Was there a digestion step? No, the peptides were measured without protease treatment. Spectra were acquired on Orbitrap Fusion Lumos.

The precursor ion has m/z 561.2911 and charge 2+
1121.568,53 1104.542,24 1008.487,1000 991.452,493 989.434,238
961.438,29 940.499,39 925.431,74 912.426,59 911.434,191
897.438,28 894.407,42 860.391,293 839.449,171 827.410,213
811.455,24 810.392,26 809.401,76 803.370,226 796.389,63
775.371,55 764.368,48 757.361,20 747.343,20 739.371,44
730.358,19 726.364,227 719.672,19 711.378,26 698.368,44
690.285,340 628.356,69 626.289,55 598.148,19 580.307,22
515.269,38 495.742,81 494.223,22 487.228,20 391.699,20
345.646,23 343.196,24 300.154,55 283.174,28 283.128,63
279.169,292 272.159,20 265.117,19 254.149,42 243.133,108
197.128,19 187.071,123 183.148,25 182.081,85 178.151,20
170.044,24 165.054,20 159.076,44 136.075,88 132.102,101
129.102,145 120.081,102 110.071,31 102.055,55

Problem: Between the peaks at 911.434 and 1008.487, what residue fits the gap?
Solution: A gap of 97.053 fits proline (P), residue mass 97.053.

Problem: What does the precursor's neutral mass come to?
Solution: It comes to 1120.568 Da, via (m/z − 1.00728) × 2.

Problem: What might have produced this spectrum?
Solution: IPFRNPNTY (prob. 99%)

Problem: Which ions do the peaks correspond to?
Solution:
120.081: imm F
136.075: imm Y
182.081: y1
183.148: a2
265.117: y2-H2O
283.128: y2
494.223: y4
495.742: y8-H2O++
515.269: PFRN internal
628.356: b5
726.364: PFRNPN internal
747.343: y6-NH3
764.368: y6
811.455: a7
839.449: b7
894.407: y7-NH3
911.434: y7
940.499: b8
991.452: y8-NH3
1008.487: y8
1121.568: precursor